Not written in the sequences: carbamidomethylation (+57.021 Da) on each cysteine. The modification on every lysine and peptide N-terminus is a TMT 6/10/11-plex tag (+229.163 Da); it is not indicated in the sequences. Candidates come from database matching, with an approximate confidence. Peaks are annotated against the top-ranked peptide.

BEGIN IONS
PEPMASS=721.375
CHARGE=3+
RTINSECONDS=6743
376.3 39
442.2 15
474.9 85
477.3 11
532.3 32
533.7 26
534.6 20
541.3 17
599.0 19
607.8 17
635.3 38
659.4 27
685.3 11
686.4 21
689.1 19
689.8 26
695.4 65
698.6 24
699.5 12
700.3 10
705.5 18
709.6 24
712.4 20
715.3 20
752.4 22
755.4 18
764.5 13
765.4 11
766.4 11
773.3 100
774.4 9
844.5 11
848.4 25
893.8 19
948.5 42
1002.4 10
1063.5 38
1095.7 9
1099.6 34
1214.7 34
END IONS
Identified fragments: 376.3 y1 +K, 635.3 y3 +CV, 948.5 y6 +PSE, 474.9 y6++, 1063.5 y7 +D, 532.3 y7++, 695.4 y10++ +PTQ, 752.4 y11++ +N, 659.4 b4, 773.3 b5 +N, 1099.6 b8 +PTQ, 1214.7 b9 +D, 607.8 b9++, 844.5 b13++, 893.8 b14++ +V, 686.4 y10-H2O++, 477.3 b7-H2O++, 541.3 b8-H2O++, 599.0 b9-H2O++, 755.4 b5-H2O or b12-H2O++, 764.5 y4 or b12++, 774.4 b5 isotope
Sequence: SQTLNPTQDPSECVK, 99%
Molecular formula: C85[13C]8H154N22[15N]2O32S; Theoretical neutral mass: 2161.1091 Da; Matched intensity: 69%; Backbone bonds with an ion: 7 of 14; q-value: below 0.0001; Protein match: Solute carrier organic anion transporter family member 1A4 (Slco1a4, O35913); Protein's organism: Rattus norvegicus; Stretches of unproven order: S1-L4, P6-Q8, P10-E12

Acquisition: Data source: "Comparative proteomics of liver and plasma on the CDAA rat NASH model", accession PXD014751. Biological source: Rattus norvegicus. Sample details: strain: Han Wistar (RjHan:WI); time: 12 weeks on diet; diet: CDAA and CSAA animals mixed in one TMT plex. Digest: trypsin. Precursors were fragmented using CID; instrument: Orbitrap Fusion Lumos. Expect fragment mass errors of up to 0.5 m/z.